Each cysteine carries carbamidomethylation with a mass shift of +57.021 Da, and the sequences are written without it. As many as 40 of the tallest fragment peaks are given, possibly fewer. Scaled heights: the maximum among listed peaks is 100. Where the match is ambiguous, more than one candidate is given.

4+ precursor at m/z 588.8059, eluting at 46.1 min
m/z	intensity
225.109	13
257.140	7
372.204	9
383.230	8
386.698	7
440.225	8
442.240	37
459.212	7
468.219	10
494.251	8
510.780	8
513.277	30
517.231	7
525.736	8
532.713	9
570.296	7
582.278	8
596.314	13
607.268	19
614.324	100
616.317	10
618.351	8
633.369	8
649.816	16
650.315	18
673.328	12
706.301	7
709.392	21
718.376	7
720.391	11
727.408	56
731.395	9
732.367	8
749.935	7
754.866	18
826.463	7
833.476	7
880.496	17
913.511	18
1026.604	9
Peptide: YDDAQTIYKDLLSVLTAASHK
Probability: 90%
Could also be: none
Molecular formula: C105H166N26O35
Calculated monoisotopic mass: 2351.2009 Da
Precursor error: -2.7 ppm
Explained intensity: 59%
Bonds covered: 9 of 20
Neutral mass: 2351.194 Da
Order not fixed by the main ion series: Y1-Q5, T6-D10, A18-K21
Matched peaks:
  614.324 y(6)
  727.408 y(7)
  442.240 y(4)
  513.277 y(5)
  709.392 y(7)-H2O
  607.268 b(10)++
  754.866 b(13)-H2O++
  913.511 y(9)
  880.496 y(16)++
  596.314 y(6)-H2O
  1026.604 y(10)
  257.140 y(5)++
  826.463 y(8)

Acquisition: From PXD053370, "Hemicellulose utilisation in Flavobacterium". Taxon: Flavobacterium sp. F52. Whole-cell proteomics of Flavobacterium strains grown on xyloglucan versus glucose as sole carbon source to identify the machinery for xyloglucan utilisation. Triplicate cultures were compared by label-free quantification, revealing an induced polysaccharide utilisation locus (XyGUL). Sample conditions: strain: DSM2064 (UW101); material: whole cells; medium: minimal A medium with xyloglucan. The digest was prepared with trypsin. Instrument used: Orbitrap Fusion.